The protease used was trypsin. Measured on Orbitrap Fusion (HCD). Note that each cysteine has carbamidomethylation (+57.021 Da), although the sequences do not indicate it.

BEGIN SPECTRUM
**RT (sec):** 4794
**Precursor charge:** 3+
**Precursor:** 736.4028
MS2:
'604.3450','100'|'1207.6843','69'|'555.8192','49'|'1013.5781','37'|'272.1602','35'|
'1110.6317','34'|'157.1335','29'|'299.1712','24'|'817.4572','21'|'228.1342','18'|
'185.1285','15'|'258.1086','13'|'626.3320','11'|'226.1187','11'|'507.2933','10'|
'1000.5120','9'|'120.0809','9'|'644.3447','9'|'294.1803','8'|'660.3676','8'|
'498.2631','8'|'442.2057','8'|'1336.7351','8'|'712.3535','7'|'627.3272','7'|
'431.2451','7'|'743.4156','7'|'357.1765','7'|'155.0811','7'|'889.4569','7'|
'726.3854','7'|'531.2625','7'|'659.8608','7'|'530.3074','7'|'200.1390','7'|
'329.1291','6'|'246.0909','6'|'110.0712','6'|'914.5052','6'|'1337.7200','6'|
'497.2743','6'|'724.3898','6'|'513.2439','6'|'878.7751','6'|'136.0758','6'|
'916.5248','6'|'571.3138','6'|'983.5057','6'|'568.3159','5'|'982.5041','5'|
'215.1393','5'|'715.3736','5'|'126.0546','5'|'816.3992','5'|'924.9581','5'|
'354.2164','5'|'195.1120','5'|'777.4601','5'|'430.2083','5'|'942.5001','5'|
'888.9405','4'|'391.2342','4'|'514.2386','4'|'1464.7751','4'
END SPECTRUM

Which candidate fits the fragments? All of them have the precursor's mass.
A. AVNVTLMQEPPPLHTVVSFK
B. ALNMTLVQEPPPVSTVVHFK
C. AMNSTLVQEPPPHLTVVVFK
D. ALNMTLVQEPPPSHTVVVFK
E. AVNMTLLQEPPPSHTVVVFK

ALNMTLVQEPPPVSTVVHFK, listed as B. Matches (b and y ions) = 2 for A, 20 for B, 1 for C, 17 for D and 12 for E.

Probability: 0.99
Annotation: y2 (294.1803), y3 (431.2451), y4 (530.3074), y7 (817.4572), y8 (916.5248), y9 (1013.5781), y9++ (507.2933), y10 (1110.6317), y10++ (555.8192), y11 (1207.6843), y11++ (604.3450), y12 (1336.7351), y13 (1464.7751), b2 (185.1285), b3 (299.1712), b4 (430.2083), b5 (531.2625), b6 (644.3447), b7 (743.4156), b9 (1000.5120), y12-H2O++ (659.8608), y13-NH3++ (724.3898), b5-H2O (513.2439), b5-NH3 (514.2386), b6-H2O (626.3320), b7-NH3 (726.3854), b9-H2O (982.5041), a2 (157.1335), internal-PP (195.1120), internal-LN-CO (200.1390), internal-TL (215.1393), internal-LN (228.1342), internal-NM (246.0909), internal-QE (258.1086), internal-VQE (357.1765), internal-PPPV (391.2342), imm(H) (110.0712), imm(F) (120.0809), y12-H2O++ isotope (660.3676), b9-H2O isotope (983.5057)